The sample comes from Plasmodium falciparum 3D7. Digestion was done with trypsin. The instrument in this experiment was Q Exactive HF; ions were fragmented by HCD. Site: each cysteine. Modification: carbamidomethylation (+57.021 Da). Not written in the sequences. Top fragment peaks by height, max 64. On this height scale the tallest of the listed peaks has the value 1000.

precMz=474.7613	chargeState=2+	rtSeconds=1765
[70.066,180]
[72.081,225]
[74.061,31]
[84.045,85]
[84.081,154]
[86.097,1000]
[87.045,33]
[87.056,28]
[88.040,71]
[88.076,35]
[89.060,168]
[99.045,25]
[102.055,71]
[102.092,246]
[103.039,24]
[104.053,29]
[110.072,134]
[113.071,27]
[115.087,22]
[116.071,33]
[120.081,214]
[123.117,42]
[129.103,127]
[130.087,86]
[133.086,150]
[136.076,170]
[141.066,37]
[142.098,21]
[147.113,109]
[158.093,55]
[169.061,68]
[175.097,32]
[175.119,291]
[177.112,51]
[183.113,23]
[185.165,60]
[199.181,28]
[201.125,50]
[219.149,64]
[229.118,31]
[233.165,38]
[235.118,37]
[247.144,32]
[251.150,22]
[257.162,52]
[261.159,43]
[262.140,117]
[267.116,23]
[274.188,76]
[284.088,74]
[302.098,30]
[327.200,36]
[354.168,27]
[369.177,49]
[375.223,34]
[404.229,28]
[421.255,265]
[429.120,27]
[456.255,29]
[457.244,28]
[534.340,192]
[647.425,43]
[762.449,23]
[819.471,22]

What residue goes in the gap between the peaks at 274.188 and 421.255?
The step is 147.067; phenylalanine (F) has residue mass 147.068 and matches it.

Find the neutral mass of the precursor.
By the relation M = (m/z − 1.00728) × 2, M is 947.508 Da.

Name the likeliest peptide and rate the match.
EGDLLFVR - 0.99

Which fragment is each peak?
[(175.119, "y1"), (274.188, "y2"), (421.255, "y3"), (534.340, "y4"), (647.425, "y5"), (762.449, "y6"), (819.471, "y7"), (302.098, "b3"), (158.093, "y1-NH3"), (257.162, "y2-NH3"), (404.229, "y3-NH3"), (169.061, "b2-H2O"), (284.088, "b3-H2O"), (102.055, "a1"), (201.125, "internal DL-CO"), (219.149, "internal FV-CO"), (229.118, "internal DL"), (233.165, "internal LF-CO"), (247.144, "internal FV"), (261.159, "internal LF"), (72.081, "immonium V"), (84.045, "immonium E-H2O"), (86.097, "immonium L/I"), (88.040, "immonium D"), (120.081, "immonium F")]

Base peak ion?
m/z 86.097 is assigned as immonium L/I, that is, the immonium ion of leucine or isoleucine.